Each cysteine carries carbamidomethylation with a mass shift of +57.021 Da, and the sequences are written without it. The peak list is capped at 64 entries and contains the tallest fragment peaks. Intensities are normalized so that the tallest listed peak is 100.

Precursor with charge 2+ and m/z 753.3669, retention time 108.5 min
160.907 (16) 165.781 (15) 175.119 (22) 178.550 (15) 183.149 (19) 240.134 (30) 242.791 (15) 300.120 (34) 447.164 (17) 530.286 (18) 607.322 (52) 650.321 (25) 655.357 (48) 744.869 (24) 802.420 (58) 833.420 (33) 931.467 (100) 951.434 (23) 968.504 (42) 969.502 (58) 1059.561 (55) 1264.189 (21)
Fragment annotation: 931.467 y_7, 802.420 y_6, 1059.561 y_8, 655.357 y_5, 300.120 b_3-18, 650.321 y_10-18^2, 175.119 y_1, 530.286 y_8^2, 447.164 b_4
Candidates:
* STEEKEFFSVFR, probability 90%
Elemental formula: C69H100N16O22
Calculated mass: 1504.7198 Da
Intensity explained: 51%
Bonds covered: 5 of 11
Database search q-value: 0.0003
From protein: PLD phosphodiesterase domain-containing protein (aq_1852, O67704)
Position in protein: 381-392
Organism: Aquifex aeolicus

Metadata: Sample: Aquifex aeolicus. Recorded for this sample: strain: VF5; material: cells; medium: SME mineral medium with H2/CO2 and thiosulfate; time: late exponential phase; extract: soluble fraction. Protein cleavage by trypsin. Note that the data were acquired on Q Exactive with HCD fragmentation.